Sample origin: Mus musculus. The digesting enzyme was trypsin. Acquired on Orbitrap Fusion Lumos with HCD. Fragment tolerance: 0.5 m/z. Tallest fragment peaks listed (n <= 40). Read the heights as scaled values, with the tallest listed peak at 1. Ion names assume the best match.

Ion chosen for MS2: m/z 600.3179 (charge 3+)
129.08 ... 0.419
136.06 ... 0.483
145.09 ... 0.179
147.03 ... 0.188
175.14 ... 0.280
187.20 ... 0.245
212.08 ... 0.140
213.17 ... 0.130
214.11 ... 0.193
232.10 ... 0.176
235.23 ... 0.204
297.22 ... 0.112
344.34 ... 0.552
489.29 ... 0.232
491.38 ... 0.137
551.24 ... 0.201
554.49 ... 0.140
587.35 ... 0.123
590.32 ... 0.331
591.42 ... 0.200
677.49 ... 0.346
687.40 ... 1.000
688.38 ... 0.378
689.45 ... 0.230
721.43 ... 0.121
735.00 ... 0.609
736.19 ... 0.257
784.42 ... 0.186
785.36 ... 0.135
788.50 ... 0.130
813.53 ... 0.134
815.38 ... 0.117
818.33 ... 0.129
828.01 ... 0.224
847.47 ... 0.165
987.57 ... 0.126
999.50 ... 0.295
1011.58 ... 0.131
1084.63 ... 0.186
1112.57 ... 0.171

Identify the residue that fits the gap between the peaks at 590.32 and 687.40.
The interval measures 97.08 and matches proline (P), residue mass 97.05.

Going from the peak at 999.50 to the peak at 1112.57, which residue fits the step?
Gap of 113.07 observed, consistent with residue mass 113.08 for leucine or isoleucine (L/I).

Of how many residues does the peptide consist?
The peptide is 18 residues long.

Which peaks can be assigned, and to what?
175.14 is y1; 489.29 is y4; 590.32 is y5; 687.40 is y6; 344.34 is y6++; 1011.58 is y10; 677.49 is y13++; 735.00 is y14++; 784.42 is y15++; 828.01 is y16++; 145.09 is b2; 232.10 is b3; 788.50 is b8; 999.50 is b11; 1112.57 is b12; 847.47 is y17-H2O++; 214.11 is b3-H2O; 491.38 is b11-H2O++; 688.38 is y6 isotope

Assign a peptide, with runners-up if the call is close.
SGSVDSRVPGGLPTSNLR 0.99

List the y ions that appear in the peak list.
y1, y4, y5, y6, y10, y13, y14, y15 and y16.

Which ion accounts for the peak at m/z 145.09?
The ion b2 gives the peak at m/z 145.09; it corresponds to the first 2 residues (SG), charge 1+.